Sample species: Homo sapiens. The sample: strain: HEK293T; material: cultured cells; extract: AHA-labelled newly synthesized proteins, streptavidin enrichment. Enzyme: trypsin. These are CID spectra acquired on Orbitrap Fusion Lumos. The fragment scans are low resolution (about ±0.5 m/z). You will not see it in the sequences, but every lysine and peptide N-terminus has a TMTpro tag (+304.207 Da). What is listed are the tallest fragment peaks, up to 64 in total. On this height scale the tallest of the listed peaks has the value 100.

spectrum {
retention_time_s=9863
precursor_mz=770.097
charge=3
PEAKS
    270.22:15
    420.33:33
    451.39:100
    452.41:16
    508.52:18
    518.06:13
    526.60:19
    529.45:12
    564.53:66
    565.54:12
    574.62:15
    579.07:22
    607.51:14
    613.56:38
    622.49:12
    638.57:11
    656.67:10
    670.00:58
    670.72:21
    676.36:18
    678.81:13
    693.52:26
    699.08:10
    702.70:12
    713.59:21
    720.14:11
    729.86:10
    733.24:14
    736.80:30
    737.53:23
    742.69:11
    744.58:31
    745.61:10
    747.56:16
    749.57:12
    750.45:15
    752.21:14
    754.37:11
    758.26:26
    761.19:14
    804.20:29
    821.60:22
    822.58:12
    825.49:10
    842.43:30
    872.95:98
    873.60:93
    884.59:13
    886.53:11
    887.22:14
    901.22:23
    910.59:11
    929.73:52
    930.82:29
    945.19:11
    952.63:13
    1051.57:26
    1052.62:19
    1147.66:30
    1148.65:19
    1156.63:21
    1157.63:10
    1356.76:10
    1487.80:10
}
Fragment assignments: 451.39 (y1), 564.53 (y2), 693.52 (y3), 821.60 (y4), 952.63 (y5), 910.59 (b5), 1156.63 (b7), 579.07 (b7++), 622.49 (b8++), 1356.76 (b9), 678.81 (b9++), 1487.80 (b10), 744.58 (b10++), 872.95 (b12++), 929.73 (b13++), 613.56 (b8-H2O++), 670.00 (b9-H2O++), 452.41 (y1 M+1), 565.54 (y2 M+1), 822.58 (y4 M+1), 1157.63 (b7 M+1)
Top candidate: ISFEEFVSLMQELK (firm, 99%)
Calculated mass: 2307.2682 Da; Share of listed intensity explained: 44%; Backbone bonds with an ion: 8 of 13; From protein: Plastin-1 (PLS1, Q14651); Stretches of unproven order: I1-E5, F6-V7